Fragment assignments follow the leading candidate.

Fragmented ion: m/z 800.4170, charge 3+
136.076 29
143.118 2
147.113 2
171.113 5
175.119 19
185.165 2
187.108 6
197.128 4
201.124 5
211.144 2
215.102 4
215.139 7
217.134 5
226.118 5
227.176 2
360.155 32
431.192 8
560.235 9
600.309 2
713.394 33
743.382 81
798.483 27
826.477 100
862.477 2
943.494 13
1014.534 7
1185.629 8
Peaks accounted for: y1 (147.11) | y2-NH3 (187.11) | internal-SL (201.12) | internal-IP (211.14) | internal-PGA (226.12) | internal-LI (227.18) | internal-PFD (360.16) | internal-PFDA (431.19) | internal-PFDAE (560.24) | b6 (600.31) | b7 (713.39) | y7 (743.38) | b8 (826.48) | y9 (943.49) | y10 (1014.53) | b11 (1185.63)
Top hit: KAGDDLIIPFDAEASLPGAWQGK, 0.90
Error: +5.1 ppm
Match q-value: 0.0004
Observed mass: 2398.229 Da
Order not shown by the fragments: K1-L6, P9-D11, A12-E13, S15-L16, P17-G22

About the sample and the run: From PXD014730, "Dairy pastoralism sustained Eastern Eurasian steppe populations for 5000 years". Sample conditions: organism: Homo sapiens (ancient); material: dental calculus; extract: demineralized, SP3 protein extraction. Digestion of the proteins employed trypsin. These spectra were measured on Q Exactive.